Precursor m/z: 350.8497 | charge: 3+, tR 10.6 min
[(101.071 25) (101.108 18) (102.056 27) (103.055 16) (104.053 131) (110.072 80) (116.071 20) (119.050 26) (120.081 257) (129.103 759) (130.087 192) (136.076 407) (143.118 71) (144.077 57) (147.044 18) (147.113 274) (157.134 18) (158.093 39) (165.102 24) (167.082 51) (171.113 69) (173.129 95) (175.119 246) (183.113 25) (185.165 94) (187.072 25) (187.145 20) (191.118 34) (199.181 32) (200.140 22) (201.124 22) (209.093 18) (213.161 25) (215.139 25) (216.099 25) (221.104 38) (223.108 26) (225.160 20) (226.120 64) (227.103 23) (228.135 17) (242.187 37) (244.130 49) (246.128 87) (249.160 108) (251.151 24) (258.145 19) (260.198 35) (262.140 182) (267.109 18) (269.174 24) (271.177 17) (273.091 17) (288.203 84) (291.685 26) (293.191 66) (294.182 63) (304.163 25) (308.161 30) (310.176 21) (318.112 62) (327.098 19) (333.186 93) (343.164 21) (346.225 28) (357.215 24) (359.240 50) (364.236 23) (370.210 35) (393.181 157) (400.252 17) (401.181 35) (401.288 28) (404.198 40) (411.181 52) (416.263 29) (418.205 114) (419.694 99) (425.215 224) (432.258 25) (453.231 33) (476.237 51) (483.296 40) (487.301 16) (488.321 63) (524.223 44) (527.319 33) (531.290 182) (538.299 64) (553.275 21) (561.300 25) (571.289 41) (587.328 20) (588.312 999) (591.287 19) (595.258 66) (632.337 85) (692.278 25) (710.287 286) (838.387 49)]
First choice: VLKDAMMDK
Conf.: 0.99
PTMs: none; Molecular formula: C44H79N11O14S2; Theoretical neutral mass: 1049.5249 Da; Precursor mass error: +2.2 ppm; Backbone bonds with an ion: 8 of 8; Source protein: Heat shock 70 kDa protein (P11144); Protein positions: 333-341; Observed mass: 1049.527 Da
Assignments: y1 147.113 | y2 262.140 | y3 393.181 | y4 524.223 | y5 595.258 | y6 710.287 | y7 838.387 | y7++ 419.694 | y8++ 476.237 | b2 213.161 | b5 527.319 | y1-H2O 129.103 | y1-NH3 130.087 | y2-H2O 244.130 | y6-H2O 692.278 | y7-NH3++ 411.181 | a2 185.165 | int(DAM) 318.112 | int(LKD) 357.215 | imm K 101.108 | imm M 104.053

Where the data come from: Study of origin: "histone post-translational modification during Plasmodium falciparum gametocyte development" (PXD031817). Taxon: Plasmodium falciparum 3D7. Recorded for this sample: strain: 3D7; material: gametocytes; extract: acid-extracted histones, in-gel digest. For digestion, trypsin was used. Run on Q Exactive Plus.